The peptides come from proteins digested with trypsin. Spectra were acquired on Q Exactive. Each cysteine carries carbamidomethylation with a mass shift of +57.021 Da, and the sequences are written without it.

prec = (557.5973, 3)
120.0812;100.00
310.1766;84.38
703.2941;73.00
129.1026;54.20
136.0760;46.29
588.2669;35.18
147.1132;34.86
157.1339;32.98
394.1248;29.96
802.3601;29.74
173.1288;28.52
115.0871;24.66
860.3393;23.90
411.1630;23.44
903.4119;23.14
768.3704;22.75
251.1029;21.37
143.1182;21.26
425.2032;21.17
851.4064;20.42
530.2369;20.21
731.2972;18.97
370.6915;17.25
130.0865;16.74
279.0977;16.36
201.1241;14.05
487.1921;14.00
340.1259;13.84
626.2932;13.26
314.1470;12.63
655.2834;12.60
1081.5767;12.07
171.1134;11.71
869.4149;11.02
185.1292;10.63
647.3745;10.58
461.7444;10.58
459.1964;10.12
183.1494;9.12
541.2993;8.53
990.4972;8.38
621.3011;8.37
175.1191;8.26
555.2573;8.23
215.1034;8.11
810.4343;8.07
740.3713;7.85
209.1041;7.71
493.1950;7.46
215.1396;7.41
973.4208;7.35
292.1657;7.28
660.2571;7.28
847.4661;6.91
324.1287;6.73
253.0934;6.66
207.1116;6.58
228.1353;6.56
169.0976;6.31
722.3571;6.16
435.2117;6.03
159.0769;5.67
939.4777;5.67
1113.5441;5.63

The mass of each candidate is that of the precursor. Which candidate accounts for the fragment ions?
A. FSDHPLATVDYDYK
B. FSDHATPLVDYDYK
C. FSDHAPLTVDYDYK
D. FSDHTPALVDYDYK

Candidate C. Counting the matched b and y ions gives 11 for A, 10 for B, 13 for C and 9 for D.

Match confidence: 99%
Fragment ions: 120.0812 is immonium F; 310.1766 is y2; 703.2941 is y5; 129.1026 is y1-H2O; 136.0760 is immonium Y; 588.2669 is y4; 147.1132 is y1; 394.1248 is int DYD; 802.3601 is y6; 173.1288 is int TV-CO; 411.1630 is int SDHA; 903.4119 is y7; 768.3704 is b7; 251.1029 is int DY-CO; 425.2032 is y3; 851.4064 is b8-H2O; 130.0865 is y1-NH3; 279.0977 is int DY; 201.1241 is int TV; 487.1921 is b4; 340.1259 is int SDH; 655.2834 is b6; 869.4149 is b8; 459.1964 is a4; 215.1034 is int VD; 740.3713 is a7; 209.1041 is int HA; 493.1950 is int VDYD; 215.1396 is int LT; 292.1657 is y2-H2O; 324.1287 is int DHA; 253.0934 is int DH; 207.1116 is a2; 169.0976 is int AP; 435.2117 is b8++; 1113.5441 is y9